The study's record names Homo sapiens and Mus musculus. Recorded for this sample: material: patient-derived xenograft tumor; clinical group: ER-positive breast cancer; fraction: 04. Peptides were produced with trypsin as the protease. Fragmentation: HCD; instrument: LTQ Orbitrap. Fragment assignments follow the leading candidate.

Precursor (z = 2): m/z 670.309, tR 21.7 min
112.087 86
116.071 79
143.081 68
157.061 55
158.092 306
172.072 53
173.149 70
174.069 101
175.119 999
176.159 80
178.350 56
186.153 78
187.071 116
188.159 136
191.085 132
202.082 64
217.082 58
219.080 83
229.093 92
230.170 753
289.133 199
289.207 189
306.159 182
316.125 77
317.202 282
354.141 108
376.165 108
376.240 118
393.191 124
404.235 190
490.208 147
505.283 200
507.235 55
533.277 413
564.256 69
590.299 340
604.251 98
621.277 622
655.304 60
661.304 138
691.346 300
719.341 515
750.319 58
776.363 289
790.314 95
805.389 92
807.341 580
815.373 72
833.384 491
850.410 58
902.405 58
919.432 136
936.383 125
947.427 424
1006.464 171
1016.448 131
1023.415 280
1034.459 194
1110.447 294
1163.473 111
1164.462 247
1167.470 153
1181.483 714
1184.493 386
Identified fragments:
| m/z | ion |
|---|---|
| 175.12 | y(1) +R |
| 306.16 | y(2) +M |
| 393.19 | y(3) +S |
| 507.24 | y(4) +N |
| 564.26 | y(5) +G |
| 621.28 | y(6) +G |
| 750.32 | y(7) +E |
| 807.34 | y(8) +G |
| 936.38 | y(9) +E |
| 1023.42 | y(10) +S |
| 317.20 | b(1) +[+229.1629]-S |
| 404.24 | b(2) +S |
| 533.28 | b(3) +E |
| 590.30 | b(4) +G |
| 719.34 | b(5) +E |
| 776.36 | b(6) +G |
| 833.38 | b(7) +G |
| 947.43 | b(8) +N |
| 1034.46 | b(9) +S |
| 158.09 | y(1)-NH3 |
| 289.13 | y(2)-NH3 |
| 376.17 | y(3)-NH3 |
| 490.21 | y(4)-NH3 |
| 604.25 | y(6)-NH3 |
| 790.31 | y(8)-NH3 |
| 815.37 | b(7)-H2O |
| 1016.45 | b(9)-H2O |
| 289.21 | a(1) |
| 376.24 | a(2) |
| 505.28 | a(3) |
| 691.35 | a(5) |
| 805.39 | a(7) |
| 919.43 | a(8) |
| 1006.46 | a(9) |
| 661.30 | p-H2O²⁺ |
| 172.07 | int GN |
| 187.07 | int EG |
| 191.09 | int SM-CO |
| 202.08 | int NS |
| 217.08 | int SE |
| 219.08 | int SM |
| 229.09 | int GGN |
| 316.13 | int GGNS |
| 112.09 | Imm-R-NH3 |
| 230.17 | cleaved tag |
First choice: [+229.1629]-SSEGEGGNSMR
Assignment confidence: 0.99
PTMs: a TMT 6/10/11-plex tag on the N-terminus
Molecular formula: C48[13C]4H87N16[15N]O22S
Calculated monoisotopic mass: 1338.6037 Da
Protein: 55 kDa erythrocyte membrane protein (Mpp1, P70290)
Measured neutral mass: 1338.603 Da
Order taken from the database: none